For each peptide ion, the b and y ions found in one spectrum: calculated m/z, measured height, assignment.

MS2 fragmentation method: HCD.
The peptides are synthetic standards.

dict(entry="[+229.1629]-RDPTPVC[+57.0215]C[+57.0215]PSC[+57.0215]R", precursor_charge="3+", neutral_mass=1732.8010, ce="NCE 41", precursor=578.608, ms2=[(175.119, 52, "y1"), (193.639, 21, "b1++"), (251.153, 95, "b2++"), (260.121, 5, "y4++"), (299.679, 10, "b3++"), (335.150, 5, "y2"), (350.203, 20, "b4++"), (386.271, 12, "b1"), (398.729, 11, "b5++"), (422.182, 9, "y3"), (448.264, 20, "b6++"), (501.298, 24, "b2"), (518.212, 7, "y8++"), (519.234, 81, "y4"), (528.279, 14, "b7++"), (608.294, 10, "b8++"), (679.265, 42, "y5"), (699.399, 6, "b4"), (839.296, 100, "y6"), (895.520, 5, "b6"), (938.364, 26, "y7"), (1035.417, 48, "y8"), (1233.517, 23, "y10")])

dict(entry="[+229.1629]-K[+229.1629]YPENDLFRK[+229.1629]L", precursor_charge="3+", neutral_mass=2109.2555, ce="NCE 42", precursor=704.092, ms2=[(294.218, 14, "b1++"), (375.749, 16, "b2++"), (396.768, 21, "y4++"), (453.310, 100, "y5++"), (488.797, 14, "b4++"), (489.360, 41, "y2"), (545.818, 9, "b5++"), (567.845, 30, "y7++"), (587.428, 63, "b1"), (603.332, 70, "b6++"), (659.874, 12, "b7++"), (680.893, 12, "y9++"), (733.408, 10, "b8++"), (750.491, 39, "b2"), (762.425, 11, "y10++"), (792.529, 9, "y4"), (811.459, 9, "b9++"), (905.613, 22, "y5"), (976.587, 28, "b4"), (1090.630, 5, "b5"), (1134.683, 6, "y7"), (1205.657, 29, "b6"), (1360.779, 21, "y9"), (1523.842, 7, "y10")])

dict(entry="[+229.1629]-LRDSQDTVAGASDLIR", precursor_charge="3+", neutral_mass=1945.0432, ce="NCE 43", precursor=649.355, ms2=[(175.119, 48, "y1"), (250.181, 4, "b2++"), (288.203, 5, "y2"), (307.695, 23, "b3++"), (343.254, 5, "b1"), (351.211, 5, "b4++"), (401.287, 44, "y3"), (415.240, 10, "b5++"), (472.754, 100, "b6++"), (499.355, 1, "b2"), (501.783, 5, "y10++"), (516.314, 5, "y4"), (523.277, 26, "b7++"), (572.812, 14, "b8++"), (603.346, 8, "y5"), (608.330, 11, "b9++"), (614.382, 3, "b3"), (636.841, 15, "b10++"), (672.359, 6, "b11++"), (674.383, 6, "y6"), (701.414, 4, "b4"), (715.875, 1, "b12++"), (731.405, 26, "y7"), (773.389, 13, "b13++"), (802.442, 36, "y8"), (829.473, 3, "b5"), (886.473, 2, "b15++"), (901.510, 7, "y9"), (944.500, 11, "b6"), (1002.558, 11, "y10"), (1045.548, 5, "b7"), (1117.585, 3, "y11"), (1332.675, 1, "y13")])

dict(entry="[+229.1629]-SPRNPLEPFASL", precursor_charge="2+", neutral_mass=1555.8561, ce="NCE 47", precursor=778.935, ms2=[(132.102, 41, "y1"), (219.134, 53, "y2"), (290.171, 4, "y3"), (317.202, 92, "b1"), (437.239, 10, "y4"), (447.772, 47, "b6++"), (512.293, 100, "b7++"), (534.292, 6, "y5"), (560.819, 78, "b8++"), (570.356, 27, "b3"), (634.353, 14, "b9++"), (669.872, 4, "b10++"), (684.399, 22, "b4"), (781.452, 10, "b5"), (894.536, 10, "b6"), (1023.578, 31, "b7"), (1240.668, 12, "y11")])

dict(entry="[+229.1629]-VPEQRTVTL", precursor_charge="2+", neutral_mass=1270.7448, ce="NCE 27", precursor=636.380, ms2=[(233.150, 9, "y2"), (329.239, 100, "b1"), (420.250, 10, "b5++"), (470.774, 4, "b6++"), (472.264, 4, "y8++"), (520.309, 9, "b7++"), (555.334, 32, "b3"), (570.832, 13, "b8++"), (683.393, 2, "b4"), (717.425, 29, "y6"), (943.521, 80, "y8")])

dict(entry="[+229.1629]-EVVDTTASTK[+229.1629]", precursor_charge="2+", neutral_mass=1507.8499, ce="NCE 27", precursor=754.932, ms2=[(359.213, 33, "b1"), (376.276, 28, "y1"), (458.281, 47, "b2"), (477.323, 13, "y2"), (557.350, 38, "b3"), (564.355, 27, "y3"), (635.393, 15, "y4"), (672.377, 97, "b4"), (736.440, 21, "y5"), (773.424, 10, "b5"), (837.488, 100, "y6"), (874.472, 18, "b6"), (945.509, 18, "b7"), (952.515, 32, "y7"), (1032.541, 14, "b8"), (1051.583, 31, "y8"), (1150.652, 24, "y9")])

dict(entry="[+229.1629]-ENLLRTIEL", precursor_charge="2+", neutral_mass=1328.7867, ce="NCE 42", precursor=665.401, ms2=[(132.102, 8, "y1"), (261.145, 5, "y2"), (359.213, 30, "b1"), (428.266, 36, "b5++"), (473.256, 48, "b2"), (478.790, 16, "b6++"), (535.332, 11, "b7++"), (586.340, 100, "b3"), (599.853, 22, "b8++"), (631.377, 9, "y5"), (699.424, 39, "b4"), (744.461, 8, "y6"), (857.545, 6, "y7"), (971.588, 18, "y8")])

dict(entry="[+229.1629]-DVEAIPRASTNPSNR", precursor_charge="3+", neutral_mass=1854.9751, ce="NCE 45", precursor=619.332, ms2=[(175.119, 59, "y1"), (289.162, 7, "y2"), (345.197, 43, "b1"), (376.194, 3, "y3"), (444.266, 25, "b2"), (473.247, 26, "y4"), (501.757, 1, "y9++"), (505.795, 5, "b7++"), (550.284, 9, "y10++"), (573.308, 100, "b3"), (584.830, 3, "b9++"), (587.290, 7, "y5"), (606.826, 1, "y11++"), (635.354, 7, "b10++"), (642.344, 10, "y12++"), (644.345, 94, "b4"), (688.337, 6, "y6"), (692.375, 23, "b11++"), (706.866, 2, "y13++"), (756.400, 12, "y14++"), (757.429, 28, "b5"), (775.369, 11, "y7"), (784.418, 3, "b13++"), (841.439, 3, "b14++"), (846.406, 23, "y8")])

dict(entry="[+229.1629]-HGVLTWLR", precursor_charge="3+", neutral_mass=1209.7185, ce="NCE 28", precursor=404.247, ms2=[(175.119, 20, "y1"), (184.118, 19, "b1++"), (212.629, 24, "b2++"), (237.645, 3, "y3++"), (262.163, 20, "b3++"), (288.169, 6, "y4++"), (288.203, 20, "y2"), (318.705, 7, "b4++"), (367.229, 17, "b1"), (369.229, 2, "b5++"), (424.251, 72, "b2"), (474.282, 52, "y3"), (523.319, 98, "b3"), (575.330, 100, "y4"), (636.403, 11, "b4"), (688.414, 55, "y5"), (737.451, 3, "b5")])